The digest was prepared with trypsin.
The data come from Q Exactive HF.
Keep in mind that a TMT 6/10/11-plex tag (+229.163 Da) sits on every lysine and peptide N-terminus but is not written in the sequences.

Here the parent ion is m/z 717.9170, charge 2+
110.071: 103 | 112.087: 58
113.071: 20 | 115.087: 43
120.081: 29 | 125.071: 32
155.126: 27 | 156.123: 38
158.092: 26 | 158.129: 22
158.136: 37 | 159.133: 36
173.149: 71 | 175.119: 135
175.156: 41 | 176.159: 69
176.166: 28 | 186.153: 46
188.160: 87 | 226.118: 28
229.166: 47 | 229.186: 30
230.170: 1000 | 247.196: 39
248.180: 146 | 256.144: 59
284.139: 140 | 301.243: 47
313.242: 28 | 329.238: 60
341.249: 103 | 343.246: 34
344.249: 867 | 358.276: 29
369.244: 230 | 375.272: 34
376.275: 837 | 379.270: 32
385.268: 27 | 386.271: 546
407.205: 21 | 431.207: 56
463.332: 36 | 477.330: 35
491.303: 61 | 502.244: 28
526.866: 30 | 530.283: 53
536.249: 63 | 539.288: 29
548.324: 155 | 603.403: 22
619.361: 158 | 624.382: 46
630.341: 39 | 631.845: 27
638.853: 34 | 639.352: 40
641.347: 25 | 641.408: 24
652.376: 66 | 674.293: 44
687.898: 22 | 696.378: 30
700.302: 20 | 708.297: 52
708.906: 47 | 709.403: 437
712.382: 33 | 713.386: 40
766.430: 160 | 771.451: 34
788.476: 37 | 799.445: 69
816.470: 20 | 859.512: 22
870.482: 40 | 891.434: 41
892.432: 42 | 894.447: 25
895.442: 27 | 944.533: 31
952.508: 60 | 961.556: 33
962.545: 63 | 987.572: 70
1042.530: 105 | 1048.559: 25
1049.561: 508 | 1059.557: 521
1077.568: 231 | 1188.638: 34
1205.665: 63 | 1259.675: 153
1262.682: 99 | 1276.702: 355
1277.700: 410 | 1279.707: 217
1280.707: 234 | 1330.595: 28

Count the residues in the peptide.
Peptide length = 8 residues.

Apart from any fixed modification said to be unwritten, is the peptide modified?
No, there is none to report.

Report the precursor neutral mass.
1433.819 Da, i.e. (m/z − 1.00728) × 2.

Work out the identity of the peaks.
Imm-R-NH3 (112.087); Imm-F (120.081); cleaved tag (230.170); a1 (358.276); y1 (376.275); b1 (386.271); internal PWF (431.207); y2 (491.303); internal PWFA (502.244); b7^2 (530.283); y3 (548.324); y4 (619.361); a3 (641.408); b3-NH3 (652.376); internal PWFAGD (674.293); precursor-H2O^2 (708.906); precursor-NH3^2 (709.403); y5 (766.430); a4 (788.476); b4-NH3 (799.445); b4 (816.470); b5-NH3 (870.482); b6 (944.533); y6 (952.508); b7-NH3 (1042.530); y7 (1049.561); b7 (1059.557)

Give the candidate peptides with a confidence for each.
{"RPWFAGDK": 0.99}

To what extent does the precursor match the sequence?
Theory gives m/z 717.9165; the error is then +0.6 ppm.

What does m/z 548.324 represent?
The identity of the m/z 548.324 peak is y3: the last 3 residues (GDK), charge 1+.

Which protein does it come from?
Glutathione S-transferase (A0A3Q2I9R9), residues 84 to 91; the same sequence is also encoded elsewhere (other genes: 5).

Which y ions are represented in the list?
y1, y2, y3, y4, y5, y6 and y7.